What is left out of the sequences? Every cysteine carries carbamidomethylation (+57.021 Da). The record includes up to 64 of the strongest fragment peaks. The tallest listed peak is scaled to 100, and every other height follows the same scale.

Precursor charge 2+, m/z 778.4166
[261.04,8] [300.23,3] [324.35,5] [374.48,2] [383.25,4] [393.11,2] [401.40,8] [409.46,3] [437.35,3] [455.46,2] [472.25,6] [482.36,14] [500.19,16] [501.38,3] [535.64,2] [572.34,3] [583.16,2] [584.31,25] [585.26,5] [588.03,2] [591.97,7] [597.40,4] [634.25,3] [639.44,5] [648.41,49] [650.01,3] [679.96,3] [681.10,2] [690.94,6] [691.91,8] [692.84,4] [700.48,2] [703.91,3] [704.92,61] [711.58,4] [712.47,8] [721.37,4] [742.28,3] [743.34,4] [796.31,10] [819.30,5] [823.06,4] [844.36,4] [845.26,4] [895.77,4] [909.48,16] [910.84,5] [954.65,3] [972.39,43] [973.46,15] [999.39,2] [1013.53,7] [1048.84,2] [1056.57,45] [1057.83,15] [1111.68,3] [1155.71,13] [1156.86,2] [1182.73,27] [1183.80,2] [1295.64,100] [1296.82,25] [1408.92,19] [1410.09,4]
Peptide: TLGEVPDPYPLLIE, 99%
Calculated mass: 1554.8181 Da
Precursor mass error: +0.3 ppm
Intensity explained: 58%
Bond coverage: 8 of 13
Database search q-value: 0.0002
From protein: Protein CASP (coy1, O59795)
Protein positions: 99-112
Taxon: Schizosaccharomyces pombe
Neutral mass: 1554.819 Da
Stretches of unproven order: T1-E4, P8-Y9, P10-L11
What each peak is: y2 +IE = 261.04, y5 +PLL = 584.31, y7 +PY = 844.36, y9 +PD = 1056.57, y10 +V = 1155.71, b4 = 401.40, b5 +V = 500.19, b6 +P = 597.40, b7 +D = 712.47, b9 +PY = 972.39, b11 +PL = 1182.73, b12 +L = 1295.64, b13 +I = 1408.92, b4-H2O = 383.25, b5-H2O = 482.36, a5 = 472.25, b5 13C = 501.38, y5 13C = 585.26, b9 13C = 973.46, y10 13C = 1156.86, b11 13C = 1183.80, b12 13C = 1296.82, b13 13C = 1410.09

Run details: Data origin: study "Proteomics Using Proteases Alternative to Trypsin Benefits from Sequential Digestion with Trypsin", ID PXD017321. Taxon: Schizosaccharomyces pombe OY26. Conditions of this sample: strain: oy26; material: whole cell lysate; extract: in-gel digest with GluC. Peptides were produced with Glu-C as the protease. Instrument = LTQ Orbitrap Elite; fragmentation = CID. MS2 resolution: low (0.5 m/z tolerance).